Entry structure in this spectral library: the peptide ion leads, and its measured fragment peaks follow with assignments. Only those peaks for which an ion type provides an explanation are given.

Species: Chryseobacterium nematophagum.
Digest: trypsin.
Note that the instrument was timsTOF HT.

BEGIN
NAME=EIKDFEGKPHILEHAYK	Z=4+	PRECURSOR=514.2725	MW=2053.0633
m/z | intensity | Ion
235.118 | 11 | b4-NH3++
310.177 | 23 | y2
381.214 | 20 | y3
420.234 | 12 | int GKPH
468.245 | 69 | b4-H2O
486.256 | 13 | b4
496.772 | 11 | y8-H2O++
518.273 | 43 | y4
520.244 | 16 | int KDFE
554.304 | 56 | y9++
590.332 | 24 | int PHILE
615.318 | 41 | b5-H2O
633.329 | 13 | b5
638.834 | 22 | b11-H2O++
647.317 | 42 | y5
711.386 | 21 | y12++
828.440 | 12 | b14-H2O++
873.483 | 87 | y7
992.522 | 14 | y8-H2O
1010.543 | 89 | y8
1163.583 | 65 | b10-H2O
1276.669 | 37 | b11-H2O
1292.716 | 26 | y11
1403.741 | 21 | y12-H2O
1518.798 | 100 | b13-H2O
1655.866 | 22 | b14-H2O
1656.856 | 36 | b14-NH3
1683.833 | 17 | y14
END
Posterior probability: 0.99

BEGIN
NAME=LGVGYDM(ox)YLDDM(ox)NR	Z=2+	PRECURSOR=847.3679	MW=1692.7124
m/z | intensity | Ion
327.201 | 2 | b4
436.199 | 1 | y3
462.271 | 4 | a5
490.267 | 2 | b5
551.226 | 5 | y4
587.282 | 2 | b6-H2O
602.733 | 2 | y9++
605.297 | 4 | b6
666.251 | 13 | y5
684.262 | 1 | y10++
715.335 | 2 | y6-CH4SO
734.319 | 3 | b7-H2O
752.324 | 3 | b7
762.312 | 8 | y12++
779.333 | 10 | y6
838.846 | 2 | precursor-NH3++
878.404 | 1 | y7-CH4SO
897.386 | 1 | b8-H2O
915.396 | 2 | b8
942.404 | 7 | y7
1028.478 | 2 | b9
1089.435 | 4 | y8
1140.457 | 3 | y9-CH4SO
1204.458 | 7 | y9
1367.532 | 2 | y10
1407.539 | 2 | y11-NH3
1424.548 | 12 | y11
1516.645 | 2 | y13-CH4SO
1580.641 | 8 | y13
1693.722 | 100 | precursor
END
Posterior probability: 0.99

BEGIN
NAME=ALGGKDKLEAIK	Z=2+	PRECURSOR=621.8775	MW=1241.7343
m/z | intensity | Ion
260.198 | 35 | y2
356.227 | 14 | int LGGK
460.271 | 7 | y4
464.279 | 10 | y8-NH3++
492.283 | 10 | b10++
529.813 | 28 | y10++
542.290 | 11 | b6
548.821 | 12 | b11++
573.359 | 7 | y5
612.873 | 22 | precursor-H2O++
613.369 | 23 | precursor-NH3++
670.382 | 44 | b7
701.458 | 29 | y6
765.456 | 7 | b8-H2O
783.475 | 27 | b8
798.477 | 7 | y7-H2O
799.442 | 20 | y7-NH3
816.478 | 17 | y7
912.522 | 71 | b9
944.585 | 11 | y8
983.558 | 24 | b10
1058.641 | 17 | y10
1096.629 | 19 | b11
1171.703 | 100 | y11
END
Posterior probability: 0.99

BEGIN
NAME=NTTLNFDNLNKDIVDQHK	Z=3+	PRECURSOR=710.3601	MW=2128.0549
m/z | intensity | Ion
299.141 | 8 | b3-H2O
412.225 | 11 | b4-H2O
412.234 | 11 | y3
527.253 | 11 | y4
626.326 | 9 | y5
662.351 | 7 | y11++
704.354 | 18 | precursor-H2O+++
704.685 | 26 | precursor-NH3+++
721.392 | 13 | y6-H2O
739.410 | 12 | y6
850.414 | 13 | y14++
850.920 | 25 | b15-NH3++
948.980 | 9 | y16-NH3++
982.537 | 16 | y8
1096.585 | 6 | y9
1421.710 | 19 | y12-NH3
1438.723 | 26 | y12
1585.781 | 28 | y13
1699.856 | 43 | y14
1794.905 | 9 | y15-H2O
1812.928 | 84 | y15
1913.966 | 100 | y16
END
Posterior probability: 0.99